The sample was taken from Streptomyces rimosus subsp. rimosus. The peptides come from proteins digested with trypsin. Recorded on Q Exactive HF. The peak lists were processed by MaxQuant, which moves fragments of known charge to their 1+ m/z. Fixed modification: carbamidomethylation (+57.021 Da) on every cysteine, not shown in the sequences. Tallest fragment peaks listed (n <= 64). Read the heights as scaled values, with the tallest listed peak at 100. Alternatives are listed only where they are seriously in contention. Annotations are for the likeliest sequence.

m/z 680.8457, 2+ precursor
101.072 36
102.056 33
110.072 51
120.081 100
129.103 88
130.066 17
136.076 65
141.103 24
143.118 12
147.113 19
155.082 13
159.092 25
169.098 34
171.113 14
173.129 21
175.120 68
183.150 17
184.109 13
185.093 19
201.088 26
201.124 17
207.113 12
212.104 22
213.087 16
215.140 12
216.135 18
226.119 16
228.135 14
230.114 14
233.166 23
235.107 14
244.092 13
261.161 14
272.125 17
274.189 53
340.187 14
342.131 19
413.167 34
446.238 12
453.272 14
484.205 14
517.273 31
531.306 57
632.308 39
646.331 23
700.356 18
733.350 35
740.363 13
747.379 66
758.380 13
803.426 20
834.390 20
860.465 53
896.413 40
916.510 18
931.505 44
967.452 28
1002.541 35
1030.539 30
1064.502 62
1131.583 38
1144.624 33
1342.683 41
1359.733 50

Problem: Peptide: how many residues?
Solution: The peptide has 12 residues.

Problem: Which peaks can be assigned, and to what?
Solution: 175.12 is y1 +R; 531.31 is y4 +GWL; 646.33 is y5 +D; 747.38 is y6 +T; 860.47 is y7 +L; 931.51 is y8 +A; 1002.54 is y9 +A; 1131.58 is y10 +E; 230.11 is b2 +QT; 212.10 is b2-H2O; 213.09 is b2-NH3; 342.13 is b3-NH3; 413.17 is b4-NH3; 484.21 is b5-NH3; 101.07 is a1; 272.13 is internal EAA; 102.06 is immonium E; 159.09 is immonium W

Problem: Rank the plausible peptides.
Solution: QTEAALTDGWLR, probability 99%

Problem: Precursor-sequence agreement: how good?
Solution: The computed m/z is 680.8464; the error is therefore -1.1 ppm.

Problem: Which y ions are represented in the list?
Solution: y1, y4, y5, y6, y7, y8, y9 and y10.